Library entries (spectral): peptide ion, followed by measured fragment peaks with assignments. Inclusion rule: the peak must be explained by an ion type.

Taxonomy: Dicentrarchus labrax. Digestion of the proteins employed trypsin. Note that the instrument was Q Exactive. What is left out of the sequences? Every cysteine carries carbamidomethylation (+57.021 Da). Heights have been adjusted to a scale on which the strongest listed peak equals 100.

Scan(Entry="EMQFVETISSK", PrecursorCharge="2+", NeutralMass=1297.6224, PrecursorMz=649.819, masses=[101.071, 102.055, 104.053, 120.081, 129.102, 130.086, 147.113, 173.128, 187.144, 197.128, 201.123, 215.139, 229.118, 233.095, 234.145, 243.079, 260.106, 312.156, 321.177, 330.165, 371.138, 434.260, 477.233, 510.772, 518.207, 535.309, 646.338, 664.350, 763.418, 910.488, 1038.543], heights=[96.6, 20.6, 28.3, 100.0, 57.5, 21.9, 41.9, 10.4, 71.6, 11.3, 18.7, 43.4, 21.0, 44.1, 17.6, 35.1, 12.6, 13.2, 52.5, 10.6, 88.1, 20.5, 9.2, 34.2, 21.6, 39.6, 12.2, 72.1, 49.6, 63.5, 13.2], ann=["imm. Q", "a1", "imm. M", "imm. F", "y1-H2O", "y1-NH3", "y1", "internal-IS-CO", "internal-TI-CO", "internal-TI-H2O", "internal-IS", "internal-TI", "internal-VE", "a2", "y2", "b2-H2O", "internal-MQ", "internal-VET-H2O", "y3", "internal-VET", "b3-H2O", "y4", "internal-FVET", "y9-H2O++", "b4-H2O", "y5", "y6-H2O", "y6", "y7", "y8", "y9"])
Certainty: 0.99

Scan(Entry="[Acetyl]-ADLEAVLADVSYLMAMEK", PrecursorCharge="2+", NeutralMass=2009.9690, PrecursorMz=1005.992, masses=[147.113, 201.123, 229.082, 229.118, 243.134, 276.155, 300.155, 314.170, 342.165, 358.160, 407.195, 471.208, 478.233, 542.245, 609.272, 641.312, 722.358, 754.396, 825.439, 885.420, 972.452, 1071.520, 1186.548, 1257.583, 1370.675, 1469.744, 1540.780], heights=[5.2, 7.1, 7.0, 6.7, 5.4, 8.3, 4.6, 20.5, 41.3, 10.5, 12.4, 84.7, 14.4, 100.0, 12.9, 42.3, 7.0, 15.1, 7.6, 10.4, 16.5, 8.1, 21.6, 20.3, 21.2, 9.9, 7.6], ann=["y1", "internal-DL-CO", "b2", "internal-DL", "internal-LE", "y2", "internal-EAV", "a3", "b3", "internal-DLE", "y3", "b4", "y4", "b5", "y5", "b6", "y6", "b7", "b8", "y7", "y8", "y9", "y10", "y11", "y12", "y13", "y14"])
Certainty: 0.99

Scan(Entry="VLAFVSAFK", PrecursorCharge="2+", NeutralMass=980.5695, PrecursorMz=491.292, masses=[72.081, 84.081, 86.097, 120.081, 129.102, 130.086, 147.113, 157.134, 185.128, 185.165, 191.117, 213.160, 219.113, 219.149, 247.144, 276.169, 284.196, 294.181, 306.145, 318.181, 349.697, 365.218, 405.213, 452.250, 551.321, 698.386, 769.425], heights=[96.1, 5.3, 100.0, 30.5, 10.0, 3.3, 11.7, 4.8, 4.6, 99.5, 6.7, 38.5, 9.5, 2.7, 3.1, 3.5, 5.8, 12.2, 1.7, 4.3, 1.7, 6.5, 4.3, 17.1, 7.2, 10.0, 22.2], ann=["imm. V", "imm. K-NH3", "imm. L/I", "imm. F", "y1-H2O", "y1-NH3", "y1", "internal-LA-CO", "internal-LA", "a2", "internal-AF-CO", "b2", "internal-AF", "internal-FV-CO", "internal-FV", "y2-H2O", "b3", "y2", "internal-SAF", "internal-AFV", "y6++", "y3", "internal-AFVS", "y4", "y5", "y6", "y7"])
Certainty: 0.99

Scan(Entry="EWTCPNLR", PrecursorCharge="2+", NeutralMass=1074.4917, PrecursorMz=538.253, masses=[84.045, 86.097, 102.055, 133.043, 159.092, 175.119, 288.134, 298.119, 325.187, 330.167, 399.166, 482.272, 499.299, 659.329, 760.376], heights=[24.3, 100.0, 20.4, 16.5, 7.2, 20.3, 18.2, 16.8, 5.3, 6.5, 6.5, 8.4, 89.6, 22.0, 33.6], ann=["imm. E-H2O", "imm. L/I", "a1", "imm. C(cam)", "imm. W", "y1", "a2", "b2-H2O", "internal-PNL", "y5++", "b3-H2O", "y4-NH3", "y4", "y5", "y6"])
Certainty: 0.99

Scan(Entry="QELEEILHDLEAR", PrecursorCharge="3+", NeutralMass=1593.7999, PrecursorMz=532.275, masses=[110.072, 158.092, 175.119, 215.139, 229.129, 230.113, 240.097, 241.081, 243.134, 246.156, 251.150, 253.093, 258.108, 259.092, 354.165, 370.688, 372.176, 375.198, 427.230, 482.224, 483.772, 488.283, 526.271, 526.604, 539.287, 603.310, 611.267, 612.813, 669.357, 724.349, 740.368, 837.435, 853.449, 966.536], heights=[65.5, 9.2, 32.7, 33.0, 7.4, 14.6, 20.0, 22.8, 25.9, 62.5, 14.0, 14.5, 7.7, 28.2, 13.2, 35.6, 24.7, 13.5, 14.2, 13.7, 11.0, 55.3, 13.0, 15.5, 10.6, 78.3, 45.8, 8.9, 8.0, 26.3, 100.0, 8.6, 42.6, 8.7], ann=["imm. H", "y1-NH3", "y1", "internal-EL-CO", "y2-NH3", "a2", "b2-H2O", "b2-NH3", "internal-EL", "y2", "internal-LH", "internal-HD", "b2", "internal-EE", "b3-NH3", "y6++", "internal-ELE", "y3", "y7++", "b4-H2O", "y8++", "y4", "prec-H2O+++", "prec-H2O+++ 13C", "y9-H2O++", "y5", "b5-H2O", "y10++", "y11++", "b6-H2O", "y6", "b7-H2O", "y7", "y8"])
Certainty: 0.99